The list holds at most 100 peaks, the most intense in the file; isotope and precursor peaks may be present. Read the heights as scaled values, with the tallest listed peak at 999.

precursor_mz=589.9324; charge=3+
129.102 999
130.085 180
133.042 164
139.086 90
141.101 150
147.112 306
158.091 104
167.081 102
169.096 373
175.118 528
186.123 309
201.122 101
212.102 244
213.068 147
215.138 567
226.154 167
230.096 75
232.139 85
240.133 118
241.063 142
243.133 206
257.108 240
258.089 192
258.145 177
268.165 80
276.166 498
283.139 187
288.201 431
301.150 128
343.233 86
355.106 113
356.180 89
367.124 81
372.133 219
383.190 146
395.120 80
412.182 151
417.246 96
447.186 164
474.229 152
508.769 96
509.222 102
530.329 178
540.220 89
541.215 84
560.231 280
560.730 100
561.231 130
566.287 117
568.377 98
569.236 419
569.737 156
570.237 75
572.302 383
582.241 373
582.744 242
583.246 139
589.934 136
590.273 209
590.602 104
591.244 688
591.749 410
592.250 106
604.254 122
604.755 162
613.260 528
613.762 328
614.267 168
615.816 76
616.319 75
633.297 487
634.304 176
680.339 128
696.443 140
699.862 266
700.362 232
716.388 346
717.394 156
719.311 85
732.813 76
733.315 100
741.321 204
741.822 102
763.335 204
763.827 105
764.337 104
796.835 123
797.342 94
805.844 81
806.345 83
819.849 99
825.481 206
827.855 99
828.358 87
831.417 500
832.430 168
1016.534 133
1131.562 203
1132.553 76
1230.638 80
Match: IEGKDPLTGGEPMETR + a calcium ion in place of two protons (+37.947 Da) (site open)
Match probability: 0.40
Next best: something unlisted, 0.60
Precursor neutral mass: 1766.775 Da
Peak annotations:
158.091 → y1-NH3
175.118 → y1
215.138 → a2
243.133 → b2
276.166 → y2
301.150 → int(GKD)
509.222 → y14+++
589.934 → p+++
590.273 → p+++ iso1
590.602 → p+++ iso2
604.254 → y11-H2O++
604.755 → y11-NH3++
613.260 → y11++
613.762 → y11++ iso1
614.267 → y11++ iso2
633.297 → y5
634.304 → y5 iso1
763.335 → y14++
827.855 → y15++
828.358 → y15++ iso1

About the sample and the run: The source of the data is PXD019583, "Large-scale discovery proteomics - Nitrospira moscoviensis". Taxon: Nitrospira moscoviensis. Sample conditions: run type: fraction series; strain: M-1; genome: NZ_CP011801.1; material: cells; medium: NOB mineral salts medium with nitrite; setting: membrane bioreactor, steady state; extract: soluble protein fraction, high pH reversed-phase fractionated; fraction: high pH fraction 2. The digest was prepared with trypsin. Measured on Q Exactive.